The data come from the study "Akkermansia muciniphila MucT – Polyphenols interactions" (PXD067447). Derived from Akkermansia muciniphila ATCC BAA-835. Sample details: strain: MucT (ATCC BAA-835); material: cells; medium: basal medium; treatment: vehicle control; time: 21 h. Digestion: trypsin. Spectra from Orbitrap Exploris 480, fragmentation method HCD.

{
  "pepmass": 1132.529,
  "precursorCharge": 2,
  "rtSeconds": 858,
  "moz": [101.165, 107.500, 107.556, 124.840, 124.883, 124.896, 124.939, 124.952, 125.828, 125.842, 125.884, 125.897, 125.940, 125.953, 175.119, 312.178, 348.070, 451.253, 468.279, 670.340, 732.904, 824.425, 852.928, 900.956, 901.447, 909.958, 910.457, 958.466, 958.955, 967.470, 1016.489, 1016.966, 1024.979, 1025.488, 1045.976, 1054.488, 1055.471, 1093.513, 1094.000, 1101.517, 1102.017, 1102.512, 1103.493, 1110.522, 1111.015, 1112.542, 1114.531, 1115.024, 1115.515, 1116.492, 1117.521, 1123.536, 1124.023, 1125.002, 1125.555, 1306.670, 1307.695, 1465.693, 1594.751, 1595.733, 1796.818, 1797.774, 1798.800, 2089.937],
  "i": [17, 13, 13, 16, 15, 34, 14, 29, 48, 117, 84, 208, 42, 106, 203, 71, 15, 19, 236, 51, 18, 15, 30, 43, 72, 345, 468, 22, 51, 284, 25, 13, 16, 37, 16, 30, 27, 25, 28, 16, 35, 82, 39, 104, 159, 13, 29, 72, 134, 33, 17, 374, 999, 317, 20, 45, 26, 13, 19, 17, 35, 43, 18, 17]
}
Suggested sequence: TNDDNGLMNFSKKESDRHR
Reliability: 0.99
Chemical formula: C91H146N32O34S; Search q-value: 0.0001; Source protein: Cytochrome-c peroxidase (Amuc_1091, B2UR32); Location: 368-386; Measured neutral mass: 2263.043 Da; Order not shown by the fragments: T1-N2, L7-E14, S15-D16
Interpreted peaks: 175.119 = y1, 312.178 = y2, 451.253 = y3-NH3, 468.279 = y3, 670.340 = y5, 824.425 = y13(2+), 852.928 = y14(2+), 900.956 = y15-H2O(2+), 901.447 = y15-NH3(2+), 909.958 = y15(2+), 910.457 = y7-NH3, 958.466 = y16-H2O(2+), 958.955 = y16-NH3(2+), 967.470 = y16(2+), 1024.979 = y17(2+), 1025.488 = y17(2+)+i, 1123.536 = p-H2O(2+), 1124.023 = p-NH3(2+), 2089.937 = b18